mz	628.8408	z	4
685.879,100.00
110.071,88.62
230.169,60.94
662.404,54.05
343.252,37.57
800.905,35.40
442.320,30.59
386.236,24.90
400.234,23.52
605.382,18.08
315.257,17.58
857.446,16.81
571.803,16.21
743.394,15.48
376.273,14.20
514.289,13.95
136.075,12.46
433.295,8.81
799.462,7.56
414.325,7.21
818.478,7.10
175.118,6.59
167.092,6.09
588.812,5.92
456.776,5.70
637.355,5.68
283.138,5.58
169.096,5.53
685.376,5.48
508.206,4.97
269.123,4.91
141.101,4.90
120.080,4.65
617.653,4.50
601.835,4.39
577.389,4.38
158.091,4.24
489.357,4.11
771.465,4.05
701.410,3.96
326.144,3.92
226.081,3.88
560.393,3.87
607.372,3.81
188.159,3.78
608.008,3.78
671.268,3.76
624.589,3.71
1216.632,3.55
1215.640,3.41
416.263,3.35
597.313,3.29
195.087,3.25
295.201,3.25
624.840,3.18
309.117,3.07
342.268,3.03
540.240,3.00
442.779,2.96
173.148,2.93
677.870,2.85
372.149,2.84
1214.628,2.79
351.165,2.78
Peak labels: 376.273 y1 +K(+229.16); 433.295 y2 +G; 295.201 y3 2+ +R; 416.263 y5 2+ +IE; 601.835 y8 2+ +NQE; 637.355 y9 2+ +A; 685.879 y10 2+ +P; 743.394 y11 2+ +D; 800.905 y12 2+ +D; 857.446 y13 2+ +L; 617.653 y14 3+ +H; 343.252 b1 +(+229.16)-I; 442.320 b2 +V; 605.382 b3 +Y; 662.404 b4 +G; 799.462 b5 +H; 400.234 b5 2+; 456.776 b6 2+ +L; 514.289 b7 2+ +D; 571.803 b8 2+ +D; 701.410 y4-NH3; 315.257 a1; 414.325 a2; 577.389 a3; 771.465 a5; 624.589 prec-NH3 4+; 141.101 int(PA-CO); 167.092 int(GH-CO); 169.096 int(PA); 195.087 int(GH); 283.138 int(PAN); 372.149 int(NQE); 540.240 int(PANQE); 110.071 imm(H); 136.075 imm(Y); 230.169 intact tag; 624.840 prec-NH3 4+ 13C
Shortlist:
  (+229.16)-IVYGHLDDPANQEIERGK(+229.16) | 99%
Modified residues: a TMT 6/10/11-plex tag on the N-terminus and a TMT 6/10/11-plex tag on K18
Formula: C105[13C]8H180N28[15N]2O34
Mass error: -5.8 ppm
Matched intensity: 83%
Observed mass: 2511.334 Da

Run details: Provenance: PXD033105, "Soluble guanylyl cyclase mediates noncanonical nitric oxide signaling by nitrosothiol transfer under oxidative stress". Species listed for the study: Mus musculus and Rattus norvegicus. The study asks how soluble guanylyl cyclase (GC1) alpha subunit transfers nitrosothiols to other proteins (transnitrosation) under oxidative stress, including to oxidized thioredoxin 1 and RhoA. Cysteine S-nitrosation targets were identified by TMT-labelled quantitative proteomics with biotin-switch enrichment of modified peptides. The digest was prepared with trypsin. These spectra were measured on Q Exactive HF.